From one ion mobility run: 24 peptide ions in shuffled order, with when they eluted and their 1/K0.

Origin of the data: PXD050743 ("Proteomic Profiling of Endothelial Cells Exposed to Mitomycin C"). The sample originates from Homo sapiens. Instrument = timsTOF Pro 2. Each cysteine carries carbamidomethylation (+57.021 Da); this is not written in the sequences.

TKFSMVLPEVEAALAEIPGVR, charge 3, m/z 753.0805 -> 1/K0 1.024, RT 61.7 min
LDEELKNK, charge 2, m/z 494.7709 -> 1/K0 0.845, RT 7.7 min
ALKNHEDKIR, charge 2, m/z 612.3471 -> 1/K0 0.945, RT 5.5 min
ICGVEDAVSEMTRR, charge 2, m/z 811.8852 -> 1/K0 1.124, RT 30.3 min
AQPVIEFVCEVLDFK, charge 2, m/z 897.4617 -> 1/K0 1.125, RT 63.7 min
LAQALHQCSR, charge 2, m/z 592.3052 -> 1/K0 0.921, RT 7.7 min
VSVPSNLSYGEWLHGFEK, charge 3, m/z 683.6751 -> 1/K0 0.933, RT 50.6 min
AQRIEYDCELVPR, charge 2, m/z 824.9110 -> 1/K0 1.080, RT 24.0 min
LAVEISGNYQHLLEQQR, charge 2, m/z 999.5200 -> 1/K0 1.231, RT 39.0 min
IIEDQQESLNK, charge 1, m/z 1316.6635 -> 1/K0 1.547, RT 12.0 min
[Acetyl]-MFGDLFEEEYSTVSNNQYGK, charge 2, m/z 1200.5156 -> 1/K0 1.357, RT 61.9 min
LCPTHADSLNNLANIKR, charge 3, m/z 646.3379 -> 1/K0 0.921, RT 22.8 min
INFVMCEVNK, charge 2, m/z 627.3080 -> 1/K0 0.930, RT 31.8 min
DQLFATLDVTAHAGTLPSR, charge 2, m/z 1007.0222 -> 1/K0 1.296, RT 47.2 min
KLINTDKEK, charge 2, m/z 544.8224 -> 1/K0 0.884, RT 6.3 min
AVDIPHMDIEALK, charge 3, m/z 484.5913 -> 1/K0 0.871, RT 41.9 min
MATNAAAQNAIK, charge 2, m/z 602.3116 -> 1/K0 0.915, RT 11.5 min
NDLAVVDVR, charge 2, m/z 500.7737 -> 1/K0 0.848, RT 24.2 min
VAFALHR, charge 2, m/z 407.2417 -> 1/K0 0.774, RT 16.8 min
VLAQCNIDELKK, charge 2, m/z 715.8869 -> 1/K0 1.012, RT 18.0 min
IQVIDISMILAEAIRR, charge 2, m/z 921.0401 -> 1/K0 1.243, RT 62.3 min
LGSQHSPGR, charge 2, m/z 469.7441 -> 1/K0 0.818, RT 5.4 min
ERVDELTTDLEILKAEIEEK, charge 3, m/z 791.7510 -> 1/K0 1.032, RT 57.1 min
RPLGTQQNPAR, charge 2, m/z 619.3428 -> 1/K0 0.934, RT 6.8 min